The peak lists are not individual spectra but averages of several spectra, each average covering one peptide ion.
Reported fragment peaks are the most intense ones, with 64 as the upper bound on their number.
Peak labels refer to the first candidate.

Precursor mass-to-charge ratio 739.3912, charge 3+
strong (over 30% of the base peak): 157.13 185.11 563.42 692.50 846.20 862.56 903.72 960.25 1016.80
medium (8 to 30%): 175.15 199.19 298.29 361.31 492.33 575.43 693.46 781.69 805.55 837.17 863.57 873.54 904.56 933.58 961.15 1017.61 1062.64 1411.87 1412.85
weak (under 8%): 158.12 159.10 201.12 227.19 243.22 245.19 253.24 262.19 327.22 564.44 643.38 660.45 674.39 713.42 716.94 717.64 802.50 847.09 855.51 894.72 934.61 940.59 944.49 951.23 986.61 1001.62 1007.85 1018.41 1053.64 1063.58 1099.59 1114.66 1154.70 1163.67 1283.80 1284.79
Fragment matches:
y1: 175.15
y2: 262.19
y3: 361.31
y4: 492.33
y5: 563.42
y6: 692.50
y7: 805.55
y8: 862.56
y9: 933.58
y10: 1062.64
y11: 1163.67
y13++: 716.94
y14++: 781.69
y15++: 846.20
y16++: 903.72
y17++: 960.25
y18++: 1016.80
b2: 185.11
b3: 298.29
b8: 940.59
b9: 1053.64
b10: 1154.70
b11: 1283.80
b13: 1411.87
y2-NH3: 245.19
y6-H2O: 674.39
y15-H2O++: 837.17
y16-H2O++: 894.72
y17-H2O++: 951.23
y1-H2O or a2: 157.13
y5 isotope: 564.44
y6 isotope: 693.46
y8 isotope: 863.57
y9 isotope: 934.61
y10 isotope: 1063.58
b11 isotope: 1284.79
b13 isotope: 1412.85
Possible identities:
1. ALLLDEERLTEAGIEAMVSR (confident, 99%)
Modified residues: none

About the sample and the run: The sample is from Zea mays. Method used for fragmentation: HCD. Fragments were measured at unit resolution, so match them within 0.5 m/z.